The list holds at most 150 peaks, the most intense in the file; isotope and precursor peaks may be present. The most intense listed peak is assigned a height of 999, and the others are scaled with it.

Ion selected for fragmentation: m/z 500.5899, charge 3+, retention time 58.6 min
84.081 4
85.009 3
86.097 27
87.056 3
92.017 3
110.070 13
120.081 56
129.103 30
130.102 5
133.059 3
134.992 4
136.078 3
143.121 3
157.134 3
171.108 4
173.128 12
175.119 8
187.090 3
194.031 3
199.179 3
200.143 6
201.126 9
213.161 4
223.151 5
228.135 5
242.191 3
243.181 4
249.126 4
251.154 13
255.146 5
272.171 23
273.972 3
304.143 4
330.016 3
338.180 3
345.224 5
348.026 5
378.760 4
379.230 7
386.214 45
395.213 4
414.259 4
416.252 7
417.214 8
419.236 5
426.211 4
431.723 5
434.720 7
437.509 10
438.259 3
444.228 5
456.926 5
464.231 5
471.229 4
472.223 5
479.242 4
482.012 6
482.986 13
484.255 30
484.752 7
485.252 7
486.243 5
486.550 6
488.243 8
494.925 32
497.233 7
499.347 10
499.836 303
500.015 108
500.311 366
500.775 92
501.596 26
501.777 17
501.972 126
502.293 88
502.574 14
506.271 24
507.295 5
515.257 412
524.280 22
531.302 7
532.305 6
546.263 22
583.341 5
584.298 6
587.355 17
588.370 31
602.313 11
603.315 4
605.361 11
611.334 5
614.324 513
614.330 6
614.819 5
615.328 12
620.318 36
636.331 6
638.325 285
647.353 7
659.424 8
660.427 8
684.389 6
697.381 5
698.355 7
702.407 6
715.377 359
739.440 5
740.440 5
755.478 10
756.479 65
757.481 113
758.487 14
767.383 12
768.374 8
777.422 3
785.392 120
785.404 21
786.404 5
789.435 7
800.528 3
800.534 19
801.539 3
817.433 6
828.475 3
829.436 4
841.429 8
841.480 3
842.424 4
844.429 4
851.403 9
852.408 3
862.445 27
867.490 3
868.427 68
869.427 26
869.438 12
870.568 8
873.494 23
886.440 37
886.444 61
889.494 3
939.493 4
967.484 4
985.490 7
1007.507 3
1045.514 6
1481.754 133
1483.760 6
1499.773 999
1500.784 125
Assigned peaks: imm. L/I (86.097); imm. N (87.056); imm. H (110.070); imm. F (120.081); y1+ (175.119); a2+ (223.151); y4-H2O++ (249.126); b2+ (251.154); y2-NH3+ (255.146); y2+ (272.171); b3+ (338.180); y3+ (386.214); b4-H2O+ (419.236); y7++ (431.723); b8-H2O++ (434.720); b9-H2O++ (484.255); b9-H2O++ iso1 (484.752); b9-H2O++ iso2 (485.252); b5-H2O+ (506.271); y4+ (515.257); b5+ (524.280); y5+ (614.324); y5+ iso1 (615.328); b6-H2O+ (620.318); b6+ (638.325); y6+ (715.377); b7-H2O+ (767.383); b7-NH3+ (768.374); b7+ (785.392); y7-H2O+ (844.429); y7+ (862.445); b8-H2O+ (868.427); b8-H2O+ iso1 (869.427); b8-H2O+ iso1 (869.438); b8+ (886.440); y9-H2O+ (1045.514)
Proposed sequence: HLSVSNFTVENPR
Match confidence: confident, 99%
Precursor mass error: -3.3 ppm
Explained intensity: 40%
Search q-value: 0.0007
Neutral mass: 1498.748 Da
Stretches of unproven order: H1-L2, V4-S5

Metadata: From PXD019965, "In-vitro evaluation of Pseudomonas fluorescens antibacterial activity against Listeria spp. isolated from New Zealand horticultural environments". This one is from Pseudomonas fluorescens. Conditions of this sample: material: cells; medium: BHI broth; time: 24 h growth; extract: whole-cell lysate, tryptic digest. The digesting enzyme was trypsin. Data acquired on TripleTOF 6600.